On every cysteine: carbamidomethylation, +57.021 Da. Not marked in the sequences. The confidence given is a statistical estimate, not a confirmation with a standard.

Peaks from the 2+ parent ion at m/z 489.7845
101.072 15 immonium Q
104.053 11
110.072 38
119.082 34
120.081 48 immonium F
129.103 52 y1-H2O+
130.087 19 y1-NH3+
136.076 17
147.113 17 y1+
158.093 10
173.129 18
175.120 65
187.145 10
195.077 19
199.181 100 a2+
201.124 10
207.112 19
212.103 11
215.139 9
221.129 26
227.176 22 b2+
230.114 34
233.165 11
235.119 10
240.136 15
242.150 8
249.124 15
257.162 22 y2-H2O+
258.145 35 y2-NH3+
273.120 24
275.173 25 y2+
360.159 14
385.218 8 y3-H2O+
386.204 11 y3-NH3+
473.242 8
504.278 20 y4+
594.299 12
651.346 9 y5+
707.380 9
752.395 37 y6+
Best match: LITFTQQK - 99%
Molecular formula: C45H75N11O13
Calculated mass: 977.5546 Da
Mass error: -0.1 ppm
Intensity explained: 49%
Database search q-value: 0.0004
Source protein: NTF2 domain-containing protein (NCU03631, Q1K7Q3)
Organism: Neurospora crassa
Order not fixed by the main ion series: T5-Q6

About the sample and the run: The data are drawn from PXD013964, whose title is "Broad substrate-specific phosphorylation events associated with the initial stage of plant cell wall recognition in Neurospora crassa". Sample organism: Neurospora crassa. Sample details: strain: FGSC 2489; genotype: wild type; medium: Vogel's salts, pre-grown on 2% sucrose; treatment: cellobiose; dose: 0.5%; time: 2 minute. Digestion of the proteins employed trypsin. The measurements were made on Q Exactive.